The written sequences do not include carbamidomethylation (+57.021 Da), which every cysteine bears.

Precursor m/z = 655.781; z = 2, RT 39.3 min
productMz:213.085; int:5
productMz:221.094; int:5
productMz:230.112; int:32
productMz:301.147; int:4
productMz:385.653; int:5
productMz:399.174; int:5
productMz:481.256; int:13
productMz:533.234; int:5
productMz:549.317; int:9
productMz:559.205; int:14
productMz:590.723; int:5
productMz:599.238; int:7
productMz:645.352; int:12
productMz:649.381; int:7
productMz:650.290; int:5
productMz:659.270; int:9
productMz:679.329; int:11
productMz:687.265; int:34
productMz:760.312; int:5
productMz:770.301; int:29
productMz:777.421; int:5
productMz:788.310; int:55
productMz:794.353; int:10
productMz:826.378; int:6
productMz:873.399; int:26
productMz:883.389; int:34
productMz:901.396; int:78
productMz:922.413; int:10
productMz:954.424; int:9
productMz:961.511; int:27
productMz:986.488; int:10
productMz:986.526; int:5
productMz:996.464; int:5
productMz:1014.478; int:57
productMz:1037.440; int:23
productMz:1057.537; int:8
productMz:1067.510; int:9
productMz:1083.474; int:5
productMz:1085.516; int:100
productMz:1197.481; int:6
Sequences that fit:
#1 ICDQDGNWFR (0.90)
Modifications: only the fixed ones
Theoretical neutral mass: 1309.5510 Da
Backbone bonds with an ion: 5 of 9
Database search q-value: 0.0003
Order taken from the database: G6-R10
What each peak is:
productMz:213.085; int:5; assignment:unknown
productMz:221.094; int:5; assignment:unknown
productMz:230.112; int:32; assignment:unknown
productMz:301.147; int:4; assignment:unknown
productMz:385.653; int:5; assignment:unknown
productMz:399.174; int:5; assignment:unknown
productMz:481.256; int:13; assignment:unknown
productMz:533.234; int:5; assignment:unknown
productMz:549.317; int:9; assignment:unknown
productMz:559.205; int:14; assignment:unknown
productMz:590.723; int:5; assignment:y9-NH3 2+
productMz:599.238; int:7; assignment:y9 2+
productMz:645.352; int:12; assignment:unknown
productMz:649.381; int:7; assignment:unknown
productMz:650.290; int:5; assignment:unknown
productMz:659.270; int:9; assignment:unknown
productMz:679.329; int:11; assignment:y5
productMz:687.265; int:34; assignment:unknown
productMz:760.312; int:5; assignment:unknown
productMz:770.301; int:29; assignment:unknown
productMz:777.421; int:5; assignment:unknown
productMz:788.310; int:55; assignment:unknown
productMz:794.353; int:10; assignment:y6
productMz:826.378; int:6; assignment:unknown
productMz:873.399; int:26; assignment:unknown
productMz:883.389; int:34; assignment:unknown
productMz:901.396; int:78; assignment:unknown
productMz:922.413; int:10; assignment:y7
productMz:954.424; int:9; assignment:unknown
productMz:961.511; int:27; assignment:unknown
productMz:986.488; int:10; assignment:unknown
productMz:986.526; int:5; assignment:unknown
productMz:996.464; int:5; assignment:unknown
productMz:1014.478; int:57; assignment:unknown
productMz:1037.440; int:23; assignment:y8
productMz:1057.537; int:8; assignment:unknown
productMz:1067.510; int:9; assignment:unknown
productMz:1083.474; int:5; assignment:unknown
productMz:1085.516; int:100; assignment:unknown
productMz:1197.481; int:6; assignment:y9

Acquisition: The specimen is from Homo sapiens. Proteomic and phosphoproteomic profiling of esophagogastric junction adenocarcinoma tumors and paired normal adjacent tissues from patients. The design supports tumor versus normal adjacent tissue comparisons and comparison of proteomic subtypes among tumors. Conditions of this sample: material: esophagogastric junction tissue. Digestion of the proteins employed trypsin. Recorded on autoflex.